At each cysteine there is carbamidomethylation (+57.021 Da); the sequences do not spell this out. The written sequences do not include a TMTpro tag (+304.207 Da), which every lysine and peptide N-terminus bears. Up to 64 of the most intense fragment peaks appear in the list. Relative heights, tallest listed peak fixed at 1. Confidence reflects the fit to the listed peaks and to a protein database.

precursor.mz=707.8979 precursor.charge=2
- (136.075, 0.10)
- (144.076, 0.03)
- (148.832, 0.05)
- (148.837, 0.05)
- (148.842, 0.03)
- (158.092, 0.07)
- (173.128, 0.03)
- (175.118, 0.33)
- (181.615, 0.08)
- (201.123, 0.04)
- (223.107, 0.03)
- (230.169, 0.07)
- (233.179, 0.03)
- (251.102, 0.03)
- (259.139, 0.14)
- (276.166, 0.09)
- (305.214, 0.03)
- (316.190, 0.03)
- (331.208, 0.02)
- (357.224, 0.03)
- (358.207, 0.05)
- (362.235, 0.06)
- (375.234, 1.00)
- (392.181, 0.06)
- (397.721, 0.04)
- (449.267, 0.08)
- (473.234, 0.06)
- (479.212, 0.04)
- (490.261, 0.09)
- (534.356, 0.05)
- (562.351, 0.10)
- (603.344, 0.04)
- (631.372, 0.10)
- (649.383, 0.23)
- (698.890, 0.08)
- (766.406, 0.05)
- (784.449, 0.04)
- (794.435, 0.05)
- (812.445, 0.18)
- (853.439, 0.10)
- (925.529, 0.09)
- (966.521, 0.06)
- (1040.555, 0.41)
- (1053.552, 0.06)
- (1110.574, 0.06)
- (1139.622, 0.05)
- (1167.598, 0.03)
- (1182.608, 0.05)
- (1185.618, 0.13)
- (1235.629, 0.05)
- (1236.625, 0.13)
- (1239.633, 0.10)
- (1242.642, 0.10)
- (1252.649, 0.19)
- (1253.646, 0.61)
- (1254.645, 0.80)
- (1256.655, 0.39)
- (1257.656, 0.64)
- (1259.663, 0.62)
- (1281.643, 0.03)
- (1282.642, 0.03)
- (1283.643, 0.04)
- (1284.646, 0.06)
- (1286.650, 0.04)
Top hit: GSLSYLN[Deamidated]VTR (very high)
Modifications: deamidation on N7
Formula: C56[13C]7H104N14[15N]2O20
Monoisotopic mass: 1413.7788 Da
Explained intensity: 47%
Bond coverage: 9 of 9
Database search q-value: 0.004
Protein match: Cathepsin D (CTSD, P07339)
Neutral mass: 1413.781 Da
Residues whose order the peaks leave open: none
Peak assignments: 375.234 is y3, 1040.555 is b7, 175.118 is y1, 649.383 is b4, 812.445 is b5, 259.139 is y2-NH3, 631.372 is b4-H2O, 562.351 is b3, 853.439 is y7, 136.075 is immonium Y, 490.261 is y4, 276.166 is y2, 925.529 is b6, 449.267 is b2, 698.890 is parent-H2O 2+, 158.092 is y1-NH3, 1053.552 is y9, 473.234 is y4-NH3, 966.521 is y8, 392.181 is int. YLN[Deamidated], 362.235 is b1, 794.435 is b5-H2O, 766.406 is y6, 534.356 is a3, 358.207 is y3-NH3, 1139.622 is b8, 201.123 is int. SL, 784.449 is a5, 603.344 is y5, 479.212 is int. SYLN[Deamidated], 223.107 is int. SY-CO, 305.214 is whole tag, 357.224 is y3-H2O, 251.102 is int. SY, 173.128 is int. SL-CO

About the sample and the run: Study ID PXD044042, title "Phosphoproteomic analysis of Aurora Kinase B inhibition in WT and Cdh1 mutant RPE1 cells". Sample source (organism): Homo sapiens. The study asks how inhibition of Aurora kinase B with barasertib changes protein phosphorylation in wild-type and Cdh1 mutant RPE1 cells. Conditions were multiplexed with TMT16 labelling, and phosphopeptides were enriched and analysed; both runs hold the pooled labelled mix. Enzyme used for proteolysis: trypsin. Setup: Orbitrap Eclipse, HCD.